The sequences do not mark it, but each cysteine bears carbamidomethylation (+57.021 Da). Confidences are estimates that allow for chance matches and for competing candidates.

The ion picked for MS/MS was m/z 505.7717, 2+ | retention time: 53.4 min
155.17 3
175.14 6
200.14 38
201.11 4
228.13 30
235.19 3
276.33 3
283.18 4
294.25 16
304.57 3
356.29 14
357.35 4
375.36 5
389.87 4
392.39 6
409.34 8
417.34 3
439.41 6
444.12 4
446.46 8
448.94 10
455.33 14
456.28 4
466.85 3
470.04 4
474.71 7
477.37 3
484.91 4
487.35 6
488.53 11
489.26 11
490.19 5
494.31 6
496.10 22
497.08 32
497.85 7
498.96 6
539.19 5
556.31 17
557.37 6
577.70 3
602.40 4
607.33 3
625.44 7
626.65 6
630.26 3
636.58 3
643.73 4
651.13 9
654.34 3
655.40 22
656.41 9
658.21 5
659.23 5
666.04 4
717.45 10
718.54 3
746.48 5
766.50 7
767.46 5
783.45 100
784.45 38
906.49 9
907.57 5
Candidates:
1. NIQVFDFK (confidence 99%)
Molecular formula: C48H71N11O13
Precursor error: +5.5 ppm
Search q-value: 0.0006
Observed mass: 1009.529 Da
Specificity: one end was not made by the enzyme
Order not shown by the fragments: F7-K8
Identified fragments:
783.45 y6
784.45 y6 13C
200.14 a2
497.08 precursor-H2O 2+
228.13 b2
655.40 y5
556.31 y4
294.25 y2
356.29 b3
455.33 b4
717.45 b6
448.94 y7 2+
656.41 y5 13C
409.34 y3
766.50 y6-NH3
557.37 y4 13C
456.28 b4 13C
602.40 b5
357.35 b3 13C
718.54 b6 13C

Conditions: Taxon: Homo sapiens. The sample: strain: Calu-3; material: lung epithelial cells. Protease for the digest: trypsin. Note that the data were acquired on LTQ Orbitrap Velos with CID fragmentation. Fragments were measured at unit resolution, so match them within 0.5 m/z.